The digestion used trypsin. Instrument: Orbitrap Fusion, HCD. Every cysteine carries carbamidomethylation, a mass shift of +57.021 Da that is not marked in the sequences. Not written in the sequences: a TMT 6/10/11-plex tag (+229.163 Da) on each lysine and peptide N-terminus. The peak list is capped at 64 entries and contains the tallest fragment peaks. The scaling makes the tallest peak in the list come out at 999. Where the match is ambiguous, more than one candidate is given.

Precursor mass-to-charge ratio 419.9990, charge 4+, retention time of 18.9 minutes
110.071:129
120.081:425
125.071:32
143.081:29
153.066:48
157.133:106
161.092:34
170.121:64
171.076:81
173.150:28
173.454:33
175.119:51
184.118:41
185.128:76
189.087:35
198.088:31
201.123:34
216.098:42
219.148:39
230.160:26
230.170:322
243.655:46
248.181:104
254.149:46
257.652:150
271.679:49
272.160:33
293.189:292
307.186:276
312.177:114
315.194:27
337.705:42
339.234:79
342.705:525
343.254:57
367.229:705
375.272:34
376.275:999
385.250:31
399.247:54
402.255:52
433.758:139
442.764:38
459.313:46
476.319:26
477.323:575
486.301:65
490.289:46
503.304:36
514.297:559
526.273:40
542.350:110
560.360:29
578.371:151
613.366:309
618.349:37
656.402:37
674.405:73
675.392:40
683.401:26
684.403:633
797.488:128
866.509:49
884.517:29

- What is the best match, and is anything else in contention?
  HFVALSTNTTK 99%

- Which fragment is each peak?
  {"110.071": "H immonium", "120.081": "F immonium", "157.133": "internal-AL-CO", "161.092": "internal-ST-CO", "171.076": "internal-ST-H2O", "184.118": "b1++", "185.128": "internal-AL", "189.087": "internal-ST", "198.088": "internal-TN-H2O", "201.123": "internal-LS", "216.098": "internal-TN", "230.160": "y2-H2O++", "230.170": "cleaved tag", "254.149": "internal-ALS-H2O", "257.652": "b2++", "272.160": "internal-ALS", "307.186": "b3++", "337.705": "y4-H2O++", "339.234": "a1", "342.705": "b4++", "367.229": "b1", "376.275": "y1", "399.247": "b5++", "433.758": "b6-H2O++", "442.764": "b6++", "459.313": "y2-H2O", "477.323": "y2", "486.301": "a2", "514.297": "b2", "560.360": "y3-H2O", "578.371": "y3", "613.366": "b3", "674.405": "y4-H2O", "675.392": "y4-NH3", "684.403": "b4", "797.488": "b5", "866.509": "b6-H2O", "884.517": "b6"}

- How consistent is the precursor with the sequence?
  A theoretical m/z of 419.9989 puts the error at +0.4 ppm.

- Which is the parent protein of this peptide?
  Glucose-6-phosphate isomerase (GPI, P06744), residues 242 to 252.